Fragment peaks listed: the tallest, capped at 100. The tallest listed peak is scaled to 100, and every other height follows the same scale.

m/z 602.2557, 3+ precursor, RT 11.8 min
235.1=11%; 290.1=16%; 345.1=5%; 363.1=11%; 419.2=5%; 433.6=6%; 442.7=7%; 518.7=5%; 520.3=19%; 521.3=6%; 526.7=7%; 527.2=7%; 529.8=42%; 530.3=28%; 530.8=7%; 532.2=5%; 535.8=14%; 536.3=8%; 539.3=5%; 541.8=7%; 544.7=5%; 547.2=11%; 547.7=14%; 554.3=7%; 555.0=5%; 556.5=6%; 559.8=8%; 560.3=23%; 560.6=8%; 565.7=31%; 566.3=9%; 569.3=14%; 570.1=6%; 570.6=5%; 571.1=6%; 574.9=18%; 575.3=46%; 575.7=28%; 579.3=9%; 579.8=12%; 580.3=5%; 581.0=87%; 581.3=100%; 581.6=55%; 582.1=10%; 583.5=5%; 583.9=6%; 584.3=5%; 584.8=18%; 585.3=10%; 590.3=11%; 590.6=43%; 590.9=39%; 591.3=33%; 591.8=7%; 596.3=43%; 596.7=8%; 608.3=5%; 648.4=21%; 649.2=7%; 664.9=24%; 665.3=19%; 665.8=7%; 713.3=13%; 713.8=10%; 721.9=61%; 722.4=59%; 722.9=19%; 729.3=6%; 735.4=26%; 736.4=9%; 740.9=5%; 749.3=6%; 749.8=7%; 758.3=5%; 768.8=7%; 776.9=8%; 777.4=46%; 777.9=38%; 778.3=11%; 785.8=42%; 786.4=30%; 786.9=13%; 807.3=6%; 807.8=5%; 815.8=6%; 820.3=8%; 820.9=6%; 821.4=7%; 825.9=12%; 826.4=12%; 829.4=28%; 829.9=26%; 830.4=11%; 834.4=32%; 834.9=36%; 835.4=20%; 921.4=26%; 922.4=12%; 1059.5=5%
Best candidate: M(+15.99)SQNNGVHGESGATEDR (confidence 0.99)
Modified residues: oxidation on M1
Matched intensity: 28%
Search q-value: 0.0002
Species: Bifidobacterium longum
Fragment ions: b2 = 235.1, y2 = 290.1, b3-H2O = 345.1, b3 = 363.1, y3 = 419.2, b8^2 = 442.7, y4 = 520.3, y4 isotope = 521.3, y10^2 = 529.8, b10^2 = 535.8, b11^2 or y11^2 = 579.3, y5 = 591.3, p-H2O^3 = 596.3, y6 = 648.4, y6 isotope = 649.2, y13^2 = 664.9, y14^2 = 721.9, b7-H2O = 729.3, y7 = 735.4, y7 isotope = 736.4, b15^2 = 758.3, y15^2 = 785.8, y16^2 = 829.4, y9 = 921.4, y9 isotope = 922.4

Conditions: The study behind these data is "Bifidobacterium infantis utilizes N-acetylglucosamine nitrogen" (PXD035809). Species listed for the study: Bifidobacterium longum subsp. infantis and Bifidobacterium longum subsp. infantis ATCC 15697 = JCM 1222 = DSM 20088. The sample: strain: ATCC 15697 (UMA 272); material: cells; medium: modified MRS with L-cysteine 0.03% only; time: mid-exponential phase. Digestion protease: trypsin. Instrument = Orbitrap Fusion. Low-resolution MS/MS; allow 0.5 m/z on fragment masses.